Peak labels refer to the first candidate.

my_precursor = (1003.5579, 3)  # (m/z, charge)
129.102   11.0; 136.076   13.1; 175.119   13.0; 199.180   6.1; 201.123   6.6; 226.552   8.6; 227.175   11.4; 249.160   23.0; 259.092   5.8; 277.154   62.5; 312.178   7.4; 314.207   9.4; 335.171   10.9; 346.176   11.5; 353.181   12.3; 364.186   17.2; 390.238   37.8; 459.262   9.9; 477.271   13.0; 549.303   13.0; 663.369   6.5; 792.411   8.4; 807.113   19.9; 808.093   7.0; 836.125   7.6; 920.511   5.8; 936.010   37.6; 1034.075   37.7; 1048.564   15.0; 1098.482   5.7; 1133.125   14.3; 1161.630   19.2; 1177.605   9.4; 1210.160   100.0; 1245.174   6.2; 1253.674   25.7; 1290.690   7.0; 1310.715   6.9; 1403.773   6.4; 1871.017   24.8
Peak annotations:
m/z 175.119: y1+ +R
m/z 312.178: y2+ +H
m/z 663.369: y5+ +TIH
m/z 792.411: y6+ +E
m/z 920.511: y7+ +K
m/z 1048.564: y9+ +GA
m/z 1177.605: y10+ +E
m/z 1290.690: y11+ +L
m/z 1403.773: y12+ +L
m/z 1871.017: y16+
m/z 936.010: y16++
m/z 1034.075: y18++ +PV
m/z 1133.125: y20++ +PT
m/z 1161.630: y21++ +G
m/z 1210.160: y22++ +P
m/z 1253.674: y23++ +S
m/z 277.154: b2+ +YL
m/z 390.238: b3+ +L
m/z 249.160: a2+
m/z 199.180: internal LL-CO
m/z 201.123: internal LS
m/z 227.175: internal LL
m/z 314.207: internal LLS
m/z 353.181: internal PGPT
m/z 549.303: internal PGPTPV
m/z 136.076: Y immonium
Call: YLLLSPGPTPVPQEILLEGAKETIHHR
Reliability: 99%
Chemical formula: C138H222N36O39
Monoisotopic mass: 3007.6495 Da
Error: +0.8 ppm
Bonds covered: 17 of 26
Source protein: Serine-pyruvate aminotransferase/archaeal aspartate aminotransferase (Ferpe_0342, H9UAE0)
Protein's organism: Fervidobacterium pennivorans
Precursor neutral mass: 3007.652 Da

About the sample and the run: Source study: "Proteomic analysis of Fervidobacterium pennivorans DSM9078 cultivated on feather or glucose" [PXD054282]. The analysed material came from Fervidobacterium pennivorans DSM 9078. Recorded for this sample: strain: DSM 9078; genome: CP003260. The peptides come from proteins digested with trypsin. Instrument = Orbitrap Exploris 480.